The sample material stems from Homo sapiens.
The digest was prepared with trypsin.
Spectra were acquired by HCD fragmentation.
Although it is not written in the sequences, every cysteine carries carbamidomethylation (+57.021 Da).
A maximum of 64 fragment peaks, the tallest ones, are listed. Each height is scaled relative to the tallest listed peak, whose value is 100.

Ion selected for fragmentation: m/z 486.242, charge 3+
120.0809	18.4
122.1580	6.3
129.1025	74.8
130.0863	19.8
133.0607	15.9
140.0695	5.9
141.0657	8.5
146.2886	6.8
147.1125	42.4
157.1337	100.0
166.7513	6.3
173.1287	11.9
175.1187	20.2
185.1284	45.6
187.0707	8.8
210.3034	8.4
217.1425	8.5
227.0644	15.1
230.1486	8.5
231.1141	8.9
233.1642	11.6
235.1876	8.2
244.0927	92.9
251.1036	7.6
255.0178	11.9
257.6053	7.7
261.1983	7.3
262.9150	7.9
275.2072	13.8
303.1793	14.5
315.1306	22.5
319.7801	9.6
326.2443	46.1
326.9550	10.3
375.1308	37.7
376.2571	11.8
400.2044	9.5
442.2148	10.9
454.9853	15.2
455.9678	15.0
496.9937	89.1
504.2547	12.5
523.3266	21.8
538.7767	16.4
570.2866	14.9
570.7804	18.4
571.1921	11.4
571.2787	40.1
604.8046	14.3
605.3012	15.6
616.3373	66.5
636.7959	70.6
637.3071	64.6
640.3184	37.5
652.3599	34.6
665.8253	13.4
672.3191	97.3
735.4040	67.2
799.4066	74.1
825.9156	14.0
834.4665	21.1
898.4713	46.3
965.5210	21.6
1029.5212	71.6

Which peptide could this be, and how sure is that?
{"LADQMVM[Oxidation]EFTKK": 0.99}

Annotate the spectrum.
120.0809 -> imm F, 129.1025 -> y1-H2O, 130.0863 -> y1-NH3, 147.1125 -> y1, 157.1337 -> a2, 185.1284 -> b2, 187.0707 -> int(AD), 230.1486 -> int(TK), 231.1141 -> int(MV), 244.0927 -> int(DQ), 275.2072 -> y2, 315.1306 -> int(ADQ), 375.1308 -> int(DQM), 376.2571 -> y3, 400.2044 -> y6 2+, 523.3266 -> y4, 570.2866 -> y9-H2O 2+, 570.7804 -> y9-NH3 2+, 604.8046 -> y10-CH4SO 2+, 605.3012 -> y10-CH4SO 2+ M+1, 636.7959 -> y10 2+, 640.3184 -> b6-H2O, 652.3599 -> y5, 672.3191 -> y11 2+, 735.4040 -> y6-CH4SO, 799.4066 -> y6, 834.4665 -> y7-CH4SO, 898.4713 -> y7, 1029.5212 -> y8

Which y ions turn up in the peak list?
y1, y2, y3, y4, y5, y6, y7, y8, y10 and y11.

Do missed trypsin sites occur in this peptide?
1 in total, after K11.

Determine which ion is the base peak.
What appears at m/z 157.1337 is a2, namely the first 2 residues (LA), charge 1+, minus CO.

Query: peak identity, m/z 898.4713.
The signal at m/z 898.4713 corresponds to y7, namely the last 7 residues (VMEFTKK), charge 1+.